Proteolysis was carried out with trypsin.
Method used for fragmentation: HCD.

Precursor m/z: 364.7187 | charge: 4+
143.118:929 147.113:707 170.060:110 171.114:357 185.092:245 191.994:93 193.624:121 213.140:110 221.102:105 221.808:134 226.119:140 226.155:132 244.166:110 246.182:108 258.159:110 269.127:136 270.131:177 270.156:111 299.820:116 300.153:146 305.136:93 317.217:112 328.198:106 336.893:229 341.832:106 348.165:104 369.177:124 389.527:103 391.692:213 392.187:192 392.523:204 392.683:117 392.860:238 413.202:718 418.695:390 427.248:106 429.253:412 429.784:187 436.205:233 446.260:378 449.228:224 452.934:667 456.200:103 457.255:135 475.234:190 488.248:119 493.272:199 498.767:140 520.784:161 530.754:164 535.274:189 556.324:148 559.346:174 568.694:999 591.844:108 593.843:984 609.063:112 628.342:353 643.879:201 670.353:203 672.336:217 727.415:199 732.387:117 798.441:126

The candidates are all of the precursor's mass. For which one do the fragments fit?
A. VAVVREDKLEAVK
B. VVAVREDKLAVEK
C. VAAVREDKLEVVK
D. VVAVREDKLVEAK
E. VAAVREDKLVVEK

A
How many b and y ions match? 9 for A, 5 for B, 6 for C, 5 for D and 5 for E.

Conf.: near certain
Fragment matches: 147.113 is y1 +K | 246.182 is y2 +V | 317.217 is y3 +A | 446.260 is y4 +E | 559.346 is y5 +L | 593.843 is y10^2 | 429.253 is y11^3 +V | 452.934 is y12^3 +A | 171.114 is b2 +VA | 457.255 is y8-H2O^2 | 143.118 is a2 | 300.153 is int(EAV)